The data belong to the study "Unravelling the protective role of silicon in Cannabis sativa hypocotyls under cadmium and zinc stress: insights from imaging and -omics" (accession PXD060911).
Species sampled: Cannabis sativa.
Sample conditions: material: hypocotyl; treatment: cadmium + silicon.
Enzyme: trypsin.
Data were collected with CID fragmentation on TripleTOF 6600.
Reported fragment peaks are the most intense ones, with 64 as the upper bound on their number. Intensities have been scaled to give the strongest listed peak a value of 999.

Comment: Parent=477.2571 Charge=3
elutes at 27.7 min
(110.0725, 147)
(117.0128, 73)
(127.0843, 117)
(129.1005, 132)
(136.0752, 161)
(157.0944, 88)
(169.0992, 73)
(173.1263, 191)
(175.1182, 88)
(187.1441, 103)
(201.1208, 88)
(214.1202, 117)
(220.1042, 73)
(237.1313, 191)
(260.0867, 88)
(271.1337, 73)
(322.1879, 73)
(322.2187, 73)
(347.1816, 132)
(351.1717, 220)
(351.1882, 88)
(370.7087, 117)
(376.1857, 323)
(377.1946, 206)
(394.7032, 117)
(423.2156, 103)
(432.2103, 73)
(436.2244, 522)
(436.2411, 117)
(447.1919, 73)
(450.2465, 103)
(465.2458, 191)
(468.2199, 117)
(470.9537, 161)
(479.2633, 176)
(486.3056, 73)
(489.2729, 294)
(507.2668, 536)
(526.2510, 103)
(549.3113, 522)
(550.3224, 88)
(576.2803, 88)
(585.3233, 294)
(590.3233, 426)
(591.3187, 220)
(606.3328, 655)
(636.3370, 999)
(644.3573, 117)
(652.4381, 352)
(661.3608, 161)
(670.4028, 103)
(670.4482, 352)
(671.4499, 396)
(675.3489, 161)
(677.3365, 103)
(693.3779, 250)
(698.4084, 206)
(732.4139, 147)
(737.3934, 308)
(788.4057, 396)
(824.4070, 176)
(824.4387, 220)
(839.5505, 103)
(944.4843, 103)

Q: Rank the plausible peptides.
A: VHNVGVSTSLNFR
P(correct): 99%

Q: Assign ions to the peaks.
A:
636.3370 y5
606.3328 b6
507.2668 b5
436.2244 y3
549.3113 y4
737.3934 y6
693.3779 b7
351.1717 b3
824.4387 y7
173.1263 internal SL-CO
237.1313 b2
675.3489 b7-H2O
110.0725 imm H
347.1816 b7++
450.2465 b4
175.1182 y1
201.1208 internal SL
322.1879 y2